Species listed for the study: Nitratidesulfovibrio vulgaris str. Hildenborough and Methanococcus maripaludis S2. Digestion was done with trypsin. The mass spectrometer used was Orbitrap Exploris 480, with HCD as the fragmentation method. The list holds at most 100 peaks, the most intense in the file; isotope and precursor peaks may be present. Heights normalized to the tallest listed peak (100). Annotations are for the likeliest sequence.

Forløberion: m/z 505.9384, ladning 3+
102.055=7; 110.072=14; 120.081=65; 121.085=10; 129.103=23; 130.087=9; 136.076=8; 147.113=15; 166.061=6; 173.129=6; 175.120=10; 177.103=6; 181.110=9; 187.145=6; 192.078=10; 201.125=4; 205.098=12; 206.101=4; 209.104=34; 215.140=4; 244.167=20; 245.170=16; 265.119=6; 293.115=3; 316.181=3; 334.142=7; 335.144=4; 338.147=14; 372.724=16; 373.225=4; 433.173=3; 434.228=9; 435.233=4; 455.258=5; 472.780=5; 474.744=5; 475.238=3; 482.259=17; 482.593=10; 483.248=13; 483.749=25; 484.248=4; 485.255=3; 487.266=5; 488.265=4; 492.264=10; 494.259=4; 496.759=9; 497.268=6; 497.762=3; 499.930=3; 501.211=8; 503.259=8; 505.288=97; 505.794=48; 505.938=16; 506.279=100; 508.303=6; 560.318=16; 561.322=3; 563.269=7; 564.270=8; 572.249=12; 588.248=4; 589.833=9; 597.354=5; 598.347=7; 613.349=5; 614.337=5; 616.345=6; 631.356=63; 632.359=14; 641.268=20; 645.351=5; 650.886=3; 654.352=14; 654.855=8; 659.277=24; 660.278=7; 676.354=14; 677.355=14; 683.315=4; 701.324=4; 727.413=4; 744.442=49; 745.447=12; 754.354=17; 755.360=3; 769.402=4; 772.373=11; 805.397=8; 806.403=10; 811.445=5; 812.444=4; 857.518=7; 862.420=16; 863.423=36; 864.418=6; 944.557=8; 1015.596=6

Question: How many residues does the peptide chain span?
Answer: A total of 14 residues.

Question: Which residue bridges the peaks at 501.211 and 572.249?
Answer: The distance between the peaks is 71.038, which fits the residue mass of alanine (A), 71.037.

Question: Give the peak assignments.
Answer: immonium E = 102.055, immonium H = 110.072, y1-H2O = 129.103, y1-NH3 = 130.087, immonium Y = 136.076, y1 = 147.113, int SI-CO = 173.129, a2 = 181.110, int SI = 201.125, b2 = 209.104, int EY-CO = 265.119, int EY = 293.115, y6²⁺ = 316.181, b3 = 338.147, y7²⁺ = 372.724, y7²⁺ 13C = 373.225, b8-H2O²⁺ = 434.228, y9²⁺ = 472.780, y13³⁺ = 482.259, y13³⁺ 13C = 482.593, precursor-H2O³⁺ = 499.930, b4 = 501.211, precursor³⁺ = 505.938, y10²⁺ = 508.303, y5 = 560.318, y5 13C = 561.322, b5 = 572.249, y11²⁺ = 589.833, y6-H2O = 613.349, y6 = 631.356, y6 13C = 632.359, b6-H2O = 641.268, y12-H2O²⁺ = 645.351, y12²⁺ = 654.352, y12²⁺ 13C = 654.855, b6 = 659.277, b6 13C = 660.278, y7-NH3 = 727.413, y7 = 744.442, y7 13C = 745.447, b7-H2O = 754.354, b7-H2O 13C = 755.360, b7 = 772.373, y8 = 857.518, y9 = 944.557, y10 = 1015.596

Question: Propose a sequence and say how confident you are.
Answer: {"AHEYASILAARGEK": "99%"}
Probable co-eluting peptide: FGELESAEK (2+), giving b2 = 205.098, b3 = 334.142, y5 = 563.269, y6 = 676.354, y7 = 805.397, y8 = 862.420